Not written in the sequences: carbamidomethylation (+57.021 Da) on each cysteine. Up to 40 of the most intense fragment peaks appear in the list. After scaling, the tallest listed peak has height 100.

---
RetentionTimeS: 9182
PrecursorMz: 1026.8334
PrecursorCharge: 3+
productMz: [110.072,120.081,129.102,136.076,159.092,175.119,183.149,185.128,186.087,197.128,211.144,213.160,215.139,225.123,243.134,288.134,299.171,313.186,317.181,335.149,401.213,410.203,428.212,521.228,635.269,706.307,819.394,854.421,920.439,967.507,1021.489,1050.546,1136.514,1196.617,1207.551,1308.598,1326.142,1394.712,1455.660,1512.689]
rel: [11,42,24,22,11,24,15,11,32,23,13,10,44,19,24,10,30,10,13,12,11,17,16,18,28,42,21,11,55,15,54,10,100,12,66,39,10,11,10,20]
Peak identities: [(175.119, "y1"), (335.149, "y2"), (521.228, "y3"), (635.269, "y4"), (706.307, "y5"), (819.394, "y6"), (410.203, "y6++"), (920.439, "y7"), (1021.489, "y8"), (1136.514, "y9"), (1207.551, "y10"), (1308.598, "y11"), (1455.660, "y12"), (1512.689, "y13"), (1326.142, "y23++"), (243.134, "b2"), (428.212, "b4"), (1394.712, "b12"), (225.123, "b2-H2O"), (215.139, "a2"), (183.149, "internal PI-CO"), (185.128, "internal LA"), (186.087, "internal GQ"), (211.144, "internal PI"), (299.171, "internal LGQ"), (110.072, "immonium H"), (120.081, "immonium F"), (159.092, "immonium W")]
Match: ELGQPIIMHDFLTAGFTAN[Deamidated]TTLANWCR
Probability correct: 99%
Modifications: deamidation on N19 | Formula: C137H208N36O41S2 | Bond coverage: 16 of 26 | Order not shown by the fragments: E1-L2, G3-Q4, P5-L12, T13-A14

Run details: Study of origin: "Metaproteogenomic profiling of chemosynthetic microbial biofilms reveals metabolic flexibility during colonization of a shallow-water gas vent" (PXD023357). Recorded for this sample: organism: microbial mat metagenome (Epsilon- and Gammaproteobacteria); material: filamentous microbial biofilm; setting: shallow-water marine gas vent, about 3 m depth; extract: total protein, Laemmli buffer and urea, in-gel trypsin digest; method: label-free nanoLC-MS/MS, C18, Q Exactive HF, data-dependent acquisition. The digestion used trypsin.